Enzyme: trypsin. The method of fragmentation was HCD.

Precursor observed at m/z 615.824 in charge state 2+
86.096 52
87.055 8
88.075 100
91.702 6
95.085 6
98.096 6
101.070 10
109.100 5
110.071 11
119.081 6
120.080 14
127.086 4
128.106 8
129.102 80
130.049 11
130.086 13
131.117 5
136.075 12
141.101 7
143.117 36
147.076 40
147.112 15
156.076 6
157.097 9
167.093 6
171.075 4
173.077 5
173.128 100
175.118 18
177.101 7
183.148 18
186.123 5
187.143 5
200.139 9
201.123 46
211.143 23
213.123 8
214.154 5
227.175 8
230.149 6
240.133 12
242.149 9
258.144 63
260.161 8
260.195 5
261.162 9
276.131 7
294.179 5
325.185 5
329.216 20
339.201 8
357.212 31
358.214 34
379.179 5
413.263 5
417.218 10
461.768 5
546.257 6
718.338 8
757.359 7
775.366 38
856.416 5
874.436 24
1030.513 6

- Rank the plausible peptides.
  {"SIGVVGTAEQNR": "very high"}

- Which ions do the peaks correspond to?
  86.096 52 immonium L/I
87.055 8 immonium N
88.075 100 unknown
91.702 6 unknown
95.085 6 unknown
98.096 6 unknown
101.070 10 immonium Q
109.100 5 unknown
110.071 11 unknown
119.081 6 unknown
120.080 14 unknown
127.086 4 unknown
128.106 8 unknown
129.102 80 int(GV-CO)
130.049 11 unknown
130.086 13 unknown
131.117 5 unknown
136.075 12 unknown
141.101 7 unknown
143.117 36 unknown
147.076 40 unknown
147.112 15 unknown
156.076 6 unknown
157.097 9 int(GV)
167.093 6 unknown
171.075 4 unknown
173.077 5 unknown
173.128 100 a(2)
175.118 18 y(1)
177.101 7 unknown
183.148 18 unknown
186.123 5 unknown
187.143 5 unknown
200.139 9 unknown
201.123 46 b(2)
211.143 23 unknown
213.123 8 unknown
214.154 5 unknown
227.175 8 unknown
230.149 6 a(3)
240.133 12 b(3)-H2O
242.149 9 unknown
258.144 63 b(3)
260.161 8 unknown
260.195 5 unknown
261.162 9 unknown
276.131 7 unknown
294.179 5 unknown
325.185 5 unknown
329.216 20 a(4)
339.201 8 b(4)-H2O
357.212 31 b(4)
358.214 34 unknown
379.179 5 y(7)-H2O(2+)
413.263 5 unknown
417.218 10 y(3)
461.768 5 unknown
546.257 6 y(4)
718.338 8 y(6)
757.359 7 y(7)-H2O
775.366 38 y(7)
856.416 5 y(8)-H2O
874.436 24 y(8)
1030.513 6 unknown

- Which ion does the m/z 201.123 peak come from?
  That's b(2) at m/z 201.123, in other words the first 2 residues (SI), charge 1+.